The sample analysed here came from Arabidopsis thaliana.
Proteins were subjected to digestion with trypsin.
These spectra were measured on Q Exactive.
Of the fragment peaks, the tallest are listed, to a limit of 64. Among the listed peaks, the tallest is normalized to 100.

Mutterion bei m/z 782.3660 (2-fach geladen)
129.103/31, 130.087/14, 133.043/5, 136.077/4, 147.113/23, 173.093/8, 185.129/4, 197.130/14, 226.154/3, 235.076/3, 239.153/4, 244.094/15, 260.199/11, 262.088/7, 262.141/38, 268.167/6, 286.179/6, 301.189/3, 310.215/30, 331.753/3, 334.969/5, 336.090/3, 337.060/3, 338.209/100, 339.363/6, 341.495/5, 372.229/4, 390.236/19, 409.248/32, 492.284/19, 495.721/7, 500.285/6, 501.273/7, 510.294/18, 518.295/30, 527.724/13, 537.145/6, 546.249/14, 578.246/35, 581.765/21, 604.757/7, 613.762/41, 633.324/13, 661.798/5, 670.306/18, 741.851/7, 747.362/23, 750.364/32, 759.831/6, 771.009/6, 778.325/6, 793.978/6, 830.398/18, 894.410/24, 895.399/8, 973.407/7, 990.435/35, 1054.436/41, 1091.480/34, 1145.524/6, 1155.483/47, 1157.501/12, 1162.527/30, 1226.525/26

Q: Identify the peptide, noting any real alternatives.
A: [Gln->pyro-Glu]-QIIATC[Carbamidomethyl]M[Oxidation]NDQKDK - very strong, 99%

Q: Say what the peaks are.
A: [(129.103, "y1-H2O"), (130.087, "y1-NH3"), (133.043, "imm(C(cam))"), (147.113, "y1"), (173.093, "internal AT"), (185.129, "internal IA"), (197.130, "a2"), (244.094, "internal DQ"), (262.088, "internal TC[Carbamidomethyl]"), (262.141, "y2"), (268.167, "internal IAT-H2O"), (286.179, "internal IAT"), (310.215, "a3"), (338.209, "b3"), (372.229, "y3-H2O"), (390.236, "y3"), (409.248, "b4"), (492.284, "b5-H2O"), (495.721, "y8-CH4SO 2+"), (500.285, "y4-H2O"), (501.273, "y4-NH3"), (510.294, "b5"), (518.295, "y4"), (527.724, "y8 2+"), (537.145, "internal C[Carbamidomethyl]M[Oxidation]ND"), (546.249, "y9-CH4SO 2+"), (578.246, "y9 2+"), (581.765, "y10-CH4SO 2+"), (604.757, "y10-H2O 2+"), (613.762, "y10 2+"), (633.324, "y5"), (661.798, "y11-NH3 2+"), (670.306, "y11 2+"), (747.362, "y6"), (750.364, "precursor-CH4SO 2+"), (894.410, "y7"), (990.435, "y8-CH4SO"), (1054.436, "y8"), (1091.480, "y9-CH4SO"), (1155.483, "y9"), (1162.527, "y10-CH4SO"), (1226.525, "y10")]

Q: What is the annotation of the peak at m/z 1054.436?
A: Ion: y8. m/z: 1054.436. Corresponds to the last 8 residues (CMNDQKDK), charge 1+.

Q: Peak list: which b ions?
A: b3, b4 and b5.

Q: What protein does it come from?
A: Elongation factor 2 (LOS1, Q9ASR1), residues 281 to 293.